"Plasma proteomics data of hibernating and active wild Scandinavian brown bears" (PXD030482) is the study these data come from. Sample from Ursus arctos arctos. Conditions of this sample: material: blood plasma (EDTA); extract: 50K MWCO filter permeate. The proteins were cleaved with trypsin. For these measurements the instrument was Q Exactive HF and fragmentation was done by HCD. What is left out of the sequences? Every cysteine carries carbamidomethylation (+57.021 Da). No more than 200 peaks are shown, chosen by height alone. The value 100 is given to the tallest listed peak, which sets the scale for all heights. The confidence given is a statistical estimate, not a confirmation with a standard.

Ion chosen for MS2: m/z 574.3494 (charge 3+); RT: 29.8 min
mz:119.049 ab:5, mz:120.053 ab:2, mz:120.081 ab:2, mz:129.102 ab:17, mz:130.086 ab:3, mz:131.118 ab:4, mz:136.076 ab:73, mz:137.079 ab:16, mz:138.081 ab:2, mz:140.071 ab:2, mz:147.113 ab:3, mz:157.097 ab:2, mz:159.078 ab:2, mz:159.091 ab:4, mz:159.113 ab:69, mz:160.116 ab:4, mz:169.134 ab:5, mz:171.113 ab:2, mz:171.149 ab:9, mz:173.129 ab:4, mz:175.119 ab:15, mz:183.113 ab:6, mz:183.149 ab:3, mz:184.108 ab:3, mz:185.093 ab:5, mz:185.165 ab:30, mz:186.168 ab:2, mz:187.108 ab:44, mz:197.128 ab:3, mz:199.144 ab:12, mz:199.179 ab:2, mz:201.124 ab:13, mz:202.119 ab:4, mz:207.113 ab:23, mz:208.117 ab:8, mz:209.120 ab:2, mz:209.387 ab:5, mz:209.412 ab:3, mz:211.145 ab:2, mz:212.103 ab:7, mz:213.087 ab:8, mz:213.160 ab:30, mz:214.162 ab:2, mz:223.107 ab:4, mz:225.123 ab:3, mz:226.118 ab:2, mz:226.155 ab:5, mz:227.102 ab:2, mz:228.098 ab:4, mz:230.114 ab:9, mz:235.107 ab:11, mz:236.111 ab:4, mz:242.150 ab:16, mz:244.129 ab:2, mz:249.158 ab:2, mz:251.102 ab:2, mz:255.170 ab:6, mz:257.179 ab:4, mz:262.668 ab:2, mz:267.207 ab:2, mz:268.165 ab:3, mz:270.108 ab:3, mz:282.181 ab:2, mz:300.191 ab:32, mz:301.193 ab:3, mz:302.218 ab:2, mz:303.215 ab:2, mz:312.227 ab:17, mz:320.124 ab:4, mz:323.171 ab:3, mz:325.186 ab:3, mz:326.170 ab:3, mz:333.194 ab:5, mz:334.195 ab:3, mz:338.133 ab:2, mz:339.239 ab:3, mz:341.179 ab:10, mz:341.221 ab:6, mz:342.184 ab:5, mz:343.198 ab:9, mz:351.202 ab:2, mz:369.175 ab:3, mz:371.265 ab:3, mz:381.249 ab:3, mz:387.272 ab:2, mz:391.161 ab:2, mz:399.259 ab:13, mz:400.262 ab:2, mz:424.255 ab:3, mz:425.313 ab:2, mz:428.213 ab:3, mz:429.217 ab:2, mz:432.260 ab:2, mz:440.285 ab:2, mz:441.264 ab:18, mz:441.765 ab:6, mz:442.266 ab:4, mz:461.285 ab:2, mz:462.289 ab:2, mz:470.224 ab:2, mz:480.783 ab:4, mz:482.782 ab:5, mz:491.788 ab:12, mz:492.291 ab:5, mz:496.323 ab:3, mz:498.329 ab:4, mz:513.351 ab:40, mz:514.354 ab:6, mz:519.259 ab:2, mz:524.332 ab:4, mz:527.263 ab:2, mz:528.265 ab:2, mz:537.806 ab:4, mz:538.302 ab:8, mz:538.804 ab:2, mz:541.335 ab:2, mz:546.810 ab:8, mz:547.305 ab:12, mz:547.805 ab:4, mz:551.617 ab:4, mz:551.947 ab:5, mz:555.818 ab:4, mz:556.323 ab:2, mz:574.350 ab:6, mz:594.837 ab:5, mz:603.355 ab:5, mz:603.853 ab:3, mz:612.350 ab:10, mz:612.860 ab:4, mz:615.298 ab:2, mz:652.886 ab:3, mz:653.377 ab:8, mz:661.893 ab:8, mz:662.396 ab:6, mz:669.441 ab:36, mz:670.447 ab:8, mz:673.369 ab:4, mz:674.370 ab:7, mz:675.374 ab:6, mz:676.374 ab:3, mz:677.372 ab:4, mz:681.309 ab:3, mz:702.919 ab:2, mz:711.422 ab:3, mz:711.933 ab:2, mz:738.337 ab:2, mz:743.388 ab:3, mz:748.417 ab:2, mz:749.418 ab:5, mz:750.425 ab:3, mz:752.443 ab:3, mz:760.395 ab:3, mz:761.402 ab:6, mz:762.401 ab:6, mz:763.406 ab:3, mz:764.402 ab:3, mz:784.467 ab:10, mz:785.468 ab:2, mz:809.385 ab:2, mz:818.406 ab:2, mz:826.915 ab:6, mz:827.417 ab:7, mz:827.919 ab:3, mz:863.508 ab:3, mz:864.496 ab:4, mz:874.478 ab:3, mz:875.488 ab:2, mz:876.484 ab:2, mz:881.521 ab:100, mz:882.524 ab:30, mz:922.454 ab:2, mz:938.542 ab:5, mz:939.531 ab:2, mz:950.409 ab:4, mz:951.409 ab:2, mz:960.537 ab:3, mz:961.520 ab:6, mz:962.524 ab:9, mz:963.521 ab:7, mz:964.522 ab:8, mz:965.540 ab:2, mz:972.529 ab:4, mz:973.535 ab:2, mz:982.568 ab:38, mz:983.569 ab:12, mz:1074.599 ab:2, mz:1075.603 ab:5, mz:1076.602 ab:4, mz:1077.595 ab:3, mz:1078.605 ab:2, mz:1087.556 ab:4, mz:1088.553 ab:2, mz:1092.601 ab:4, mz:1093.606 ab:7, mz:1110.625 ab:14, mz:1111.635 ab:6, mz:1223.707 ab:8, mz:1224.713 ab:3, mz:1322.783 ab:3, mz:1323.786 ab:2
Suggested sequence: SVIVVLQTPDGVPIKR
Probability: 99%
Could also be: none
Modifications: none
Precursor error: +1.0 ppm
Backbone bonds with an ion: 12 of 15
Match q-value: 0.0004
Precursor neutral mass: 1720.026 Da
Stretches of unproven order: S1-V2, G11-V12, P13-I14
Fragment ions: 129.102 int. GV-CO | 157.097 int. GV | 159.113 a2 | 160.116 a2 M+1 | 169.134 int. VP-CO | 171.149 int. VV-CO | 175.119 y1 | 183.149 int. PI-CO | 185.093 int. PD-CO | 185.165 int. VI-CO | 186.168 int. VI-CO M+1 | 187.108 b2 | 197.128 int. VP | 199.144 int. VV | 202.119 int. QT-CO | 211.145 int. PI | 212.103 int. QT-H2O | 213.087 int. PD | 213.160 int. VI | 214.162 int. VI M+1 | 230.114 int. QT | 242.150 int. LQ | 257.179 y4++ | 270.108 int. PDG | 282.181 b3-H2O | 300.191 b3 | 301.193 b3 M+1 | 303.215 y2 | 312.227 int. VIV | 325.186 int. LQT-H2O | 339.239 int. PIK | 341.221 int. VLQ | 343.198 int. LQT | 369.175 int. PDGV | 371.265 a4 | 381.249 b4-H2O | 399.259 b4 | 400.262 b4 M+1 | 425.313 int. IVVL | 432.260 y8-H2O++ | 440.285 int. VVLQ | 441.264 y8++ | 441.765 y8++ M+1 | 442.266 int. VLQT | 482.782 y9-H2O++ | 491.788 y9++ | 492.291 y9++ M+1 | 496.323 y4-NH3 | 498.329 b5 | 513.351 y4 | 514.354 y4 M+1 | 546.810 y10-H2O++ | 547.305 y10-NH3++ | 547.805 y10-NH3++ M+1 | 555.818 y10++ | 556.323 y10++ M+1 | 574.350 prec+++ | 603.355 y11-H2O++ | 603.853 y11-H2O++ M+1 | 652.886 y12-H2O++ | 653.377 y12-NH3++ | 661.893 y12++ | 662.396 y12++ M+1 | 669.441 y6 | 670.447 y6 M+1 | 702.919 y13-NH3++ | 711.422 y13++ | 784.467 y7 | 785.468 y7 M+1 | 863.508 y8-H2O | 864.496 y8-NH3 | 881.521 y8 | 882.524 y8 M+1 | 965.540 y9-NH3 | 982.568 y9 | 983.569 y9 M+1 | 1092.601 b11-NH3 | 1093.606 y10-NH3 | 1110.625 y10 | 1111.635 y10 M+1 | 1223.707 y11 | 1224.713 y11 M+1 | 1322.783 y12 | 1323.786 y12 M+1